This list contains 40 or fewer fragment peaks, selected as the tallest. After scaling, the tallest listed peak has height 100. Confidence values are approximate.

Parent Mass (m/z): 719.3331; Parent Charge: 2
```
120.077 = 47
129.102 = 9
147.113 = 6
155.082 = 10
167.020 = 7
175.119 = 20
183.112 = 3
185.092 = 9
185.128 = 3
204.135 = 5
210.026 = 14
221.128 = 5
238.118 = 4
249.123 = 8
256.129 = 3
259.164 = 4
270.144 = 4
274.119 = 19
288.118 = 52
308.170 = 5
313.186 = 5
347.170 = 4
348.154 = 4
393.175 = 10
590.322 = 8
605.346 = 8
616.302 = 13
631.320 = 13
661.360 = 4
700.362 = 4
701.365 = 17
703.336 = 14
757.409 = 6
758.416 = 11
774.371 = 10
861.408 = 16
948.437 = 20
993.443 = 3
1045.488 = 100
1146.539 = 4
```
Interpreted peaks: y1 175.119 | int(PS) 185.092 | int(FT-28) 221.128 | int(ASP-18) 238.118 | int(FT) 249.123 | int(ASP) 256.129 | b3-18 274.119 | b4 393.175 | y5 616.302 | y6 703.336 | y7 774.371 | y8 861.408 | y9 948.437 | y10 1045.488 | y11 1146.539
Potential peptides:
  GSFTPSSASPNTER [0.99]
Elemental formula: C59H92N18O24; Monoisotopic mass: 1436.6532 Da; Backbone bonds with an ion: 8 of 13; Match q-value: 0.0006; Source protein: Phosphate-selective porin O and P (MELA_02437, A0A564ZLJ6); Precursor neutral mass: 1436.652 Da; Order not fixed by the main ion series: G1-F3, P10-E13

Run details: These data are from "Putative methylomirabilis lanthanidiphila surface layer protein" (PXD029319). The biological material was derived from Candidatus Methylomirabilis lanthanidiphila. Experimental condition: material: enriched S-layer patches from bioreactor enrichment culture; medium: nitrite mineral medium with methane; extract: S-layer enrichment (SDS boiling, ultracentrifugation). Protease: trypsin. Spectrometer: Q Exactive.